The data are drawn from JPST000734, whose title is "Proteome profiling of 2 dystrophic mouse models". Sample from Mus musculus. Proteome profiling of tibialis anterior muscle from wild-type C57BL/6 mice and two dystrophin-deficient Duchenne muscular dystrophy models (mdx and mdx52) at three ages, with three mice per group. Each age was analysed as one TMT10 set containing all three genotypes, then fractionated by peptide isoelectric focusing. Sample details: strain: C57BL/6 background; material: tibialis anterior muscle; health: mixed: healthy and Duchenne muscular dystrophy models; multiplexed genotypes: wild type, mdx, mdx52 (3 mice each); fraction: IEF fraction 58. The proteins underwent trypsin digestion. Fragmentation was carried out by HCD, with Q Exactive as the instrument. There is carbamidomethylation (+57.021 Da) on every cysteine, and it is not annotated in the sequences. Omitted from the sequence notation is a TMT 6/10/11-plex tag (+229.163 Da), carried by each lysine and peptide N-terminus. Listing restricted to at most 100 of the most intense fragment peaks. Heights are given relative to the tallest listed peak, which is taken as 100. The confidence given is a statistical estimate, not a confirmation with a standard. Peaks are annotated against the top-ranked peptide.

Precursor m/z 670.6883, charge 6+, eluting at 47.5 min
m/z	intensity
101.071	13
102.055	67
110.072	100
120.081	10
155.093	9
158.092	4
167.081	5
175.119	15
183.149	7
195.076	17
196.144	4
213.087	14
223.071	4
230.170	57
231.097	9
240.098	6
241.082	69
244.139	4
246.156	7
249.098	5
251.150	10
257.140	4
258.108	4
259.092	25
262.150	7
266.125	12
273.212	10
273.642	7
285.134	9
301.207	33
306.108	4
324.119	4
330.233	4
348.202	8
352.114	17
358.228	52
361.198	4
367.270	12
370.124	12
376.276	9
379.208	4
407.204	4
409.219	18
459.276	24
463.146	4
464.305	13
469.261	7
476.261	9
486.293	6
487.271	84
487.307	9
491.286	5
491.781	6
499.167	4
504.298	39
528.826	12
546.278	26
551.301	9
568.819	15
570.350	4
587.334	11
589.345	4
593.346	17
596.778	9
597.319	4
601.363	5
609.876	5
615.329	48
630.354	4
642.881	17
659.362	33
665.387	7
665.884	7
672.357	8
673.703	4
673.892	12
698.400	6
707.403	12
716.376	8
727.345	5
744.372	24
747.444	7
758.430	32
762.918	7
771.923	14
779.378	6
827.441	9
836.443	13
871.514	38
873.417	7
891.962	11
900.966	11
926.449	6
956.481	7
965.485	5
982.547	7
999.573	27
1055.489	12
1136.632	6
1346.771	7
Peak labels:
175.12	y1
262.15	y2
409.22	y3
546.28	y4
273.64	y4^2+
659.36	y5
758.43	y6
871.51	y7
999.57	y8
1136.63	y9
568.82	y9^2+
1346.77	y11
673.89	y11^2+
301.21	b1
358.23	b2
487.27	b3
615.33	b4
744.37	b5
873.42	b6
158.09	y1-NH3
244.14	y2-H2O
982.55	y8-NH3
491.29	y8-H2O^2+
491.78	y8-NH3^2+
469.26	b3-H2O
597.32	b4-H2O
727.35	b5-NH3
273.21	a1
330.23	a2
459.28	a3
587.33	a4
716.38	a5
213.09	internal PD
231.10	internal EE-CO
240.10	internal EQ-H2O
241.08	internal EE-H2O
251.15	internal LH
257.14	internal HF-CO
258.11	internal EQ
259.09	internal EE
266.13	internal HQ
285.13	internal HF
348.20	internal PLH
379.21	internal LHQ
476.26	internal PLHQ
487.31	internal EK
589.35	internal PLHQL
101.07	Q immonium
102.06	E immonium
110.07	H immonium
120.08	F immonium
230.17	cleaved tag
Candidate: AGEQEEEEEEVEEKKPDPLHQLVLHFSR
Match confidence: confident, 99%
Modifications: only the fixed ones
Molecular formula: C168[13C]12H283N42[15N]3O58
Precursor error: -0.8 ppm
Intensity explained: 71%
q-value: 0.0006
Species: Mus musculus
Observed mass: 4018.086 Da
Residues whose order the peaks leave open: E7-D17, P18-L19